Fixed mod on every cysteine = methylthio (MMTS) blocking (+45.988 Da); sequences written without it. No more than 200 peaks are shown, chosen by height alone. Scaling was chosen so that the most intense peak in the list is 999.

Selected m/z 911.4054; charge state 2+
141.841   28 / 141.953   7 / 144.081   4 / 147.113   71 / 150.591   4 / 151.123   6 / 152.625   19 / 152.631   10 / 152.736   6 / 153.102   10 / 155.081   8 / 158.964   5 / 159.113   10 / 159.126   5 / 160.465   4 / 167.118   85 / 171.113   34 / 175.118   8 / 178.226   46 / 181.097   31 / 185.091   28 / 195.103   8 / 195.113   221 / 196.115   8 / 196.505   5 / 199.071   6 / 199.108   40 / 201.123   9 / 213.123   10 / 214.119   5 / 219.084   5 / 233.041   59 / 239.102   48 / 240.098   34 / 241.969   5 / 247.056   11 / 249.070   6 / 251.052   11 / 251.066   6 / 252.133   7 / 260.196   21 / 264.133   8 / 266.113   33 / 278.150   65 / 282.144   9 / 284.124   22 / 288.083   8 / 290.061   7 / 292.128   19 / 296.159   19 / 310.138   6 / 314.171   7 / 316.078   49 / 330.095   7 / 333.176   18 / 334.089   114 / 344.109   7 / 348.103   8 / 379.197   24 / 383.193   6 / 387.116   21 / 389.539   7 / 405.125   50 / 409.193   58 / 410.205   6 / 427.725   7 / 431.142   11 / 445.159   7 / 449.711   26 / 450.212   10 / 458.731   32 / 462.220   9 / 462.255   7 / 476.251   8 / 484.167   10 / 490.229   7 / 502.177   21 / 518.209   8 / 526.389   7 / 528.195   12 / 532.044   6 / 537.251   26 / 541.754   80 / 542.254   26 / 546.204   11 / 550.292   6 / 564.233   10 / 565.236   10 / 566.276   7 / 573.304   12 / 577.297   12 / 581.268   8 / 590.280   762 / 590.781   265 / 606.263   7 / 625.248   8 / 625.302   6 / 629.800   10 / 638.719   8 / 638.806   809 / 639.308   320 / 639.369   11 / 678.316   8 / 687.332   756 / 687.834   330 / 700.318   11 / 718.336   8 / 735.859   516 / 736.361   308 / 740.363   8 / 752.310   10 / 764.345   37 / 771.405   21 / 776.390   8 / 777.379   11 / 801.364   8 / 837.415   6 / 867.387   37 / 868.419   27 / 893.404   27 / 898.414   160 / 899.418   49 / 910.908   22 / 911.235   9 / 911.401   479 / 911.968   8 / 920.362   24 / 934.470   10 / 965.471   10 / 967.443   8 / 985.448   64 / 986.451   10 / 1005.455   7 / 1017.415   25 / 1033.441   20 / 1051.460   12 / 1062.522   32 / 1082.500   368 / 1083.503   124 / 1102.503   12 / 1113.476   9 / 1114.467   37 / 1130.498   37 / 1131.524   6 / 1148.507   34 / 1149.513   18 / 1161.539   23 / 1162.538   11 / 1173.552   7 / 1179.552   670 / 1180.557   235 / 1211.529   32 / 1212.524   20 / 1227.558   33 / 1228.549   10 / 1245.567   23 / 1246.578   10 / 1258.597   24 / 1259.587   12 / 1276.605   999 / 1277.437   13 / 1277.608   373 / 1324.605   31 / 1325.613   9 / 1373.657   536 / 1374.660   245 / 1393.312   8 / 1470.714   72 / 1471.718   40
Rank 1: CTTPPPPPSPTYQCLK (0.99)
Chemical formula: C79H124N18O23S4; Monoisotopic mass: 1820.7970 Da; Mass error: -0.4 ppm; Bond coverage: 14 of 15; Protein match: Plasminogen (Plg, P20918); Position in protein: 262-277; Neutral mass: 1820.796 Da
Ion assignments: y11 at 1276.605, y11++ at 638.806, y10++ at 590.280, y12++ at 687.332, y10 at 1179.552, y12 at 1373.657, y13++ at 735.859, precursor++ at 911.401, y11 isotope at 1277.608, y9 at 1082.500, y12++ isotope at 687.834, y11++ isotope at 639.308, y13++ isotope at 736.361, y10++ isotope at 590.781, y12 isotope at 1374.660, y10 isotope at 1180.557, int. PP at 195.113, y7 at 898.414, y9 isotope at 1083.503, b3-H2O at 334.089, int. PP-CO at 167.118, y9++ at 541.754, y13 at 1470.714, y1 at 147.113, int. TPP-H2O at 278.150, y8 at 985.448, b2-H2O at 233.041, y3 at 409.193, y7 isotope at 899.418, int. TP at 199.108, y13 isotope at 1471.718, int. TP-CO at 171.113, int. TP-H2O at 181.097, int. PS at 185.091, y4 at 537.251, y9++ isotope at 542.254, y11-H2O at 1258.597, int. PPPS at 379.197, y10-H2O at 1161.539, y2 at 260.196, int. YQ at 292.128, int. TPP at 296.159, b5-H2O at 528.195, int. PPPPPS at 573.304, int. PPPSPT at 577.297, y14-H2O++ at 777.379, b2 at 251.052, b5 at 546.204, b4-H2O at 431.142, y10-H2O isotope at 1162.538, y5 at 700.318, y8 isotope at 986.451, int. PTYQCL at 752.310, y11-H2O++ at 629.800, int. PPS at 282.144, int. PPPPS at 476.251, b6-H2O at 625.248, int. PP isotope at 196.115, int. YQ-CO at 264.133, y8-H2O at 967.443, y6 at 801.364, a5 at 518.209, int. PTYQ at 490.229, int. PSPT at 383.193

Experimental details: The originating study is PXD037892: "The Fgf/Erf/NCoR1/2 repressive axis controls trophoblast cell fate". Sample source (organism): Mus musculus. Sample conditions: strain: TSGFP trophoblast stem cell line; material: trophoblast stem cells; genotype: Tbl1x-3xFlag overexpression; treatment: PD0325901; dose: 3 µM; extract: anti-FLAG co-immunoprecipitation of nuclear extract, on-bead digest; method: Orbitrap Fusion Lumos. The peptides come from proteins digested with trypsin. Fragmentation used: HCD.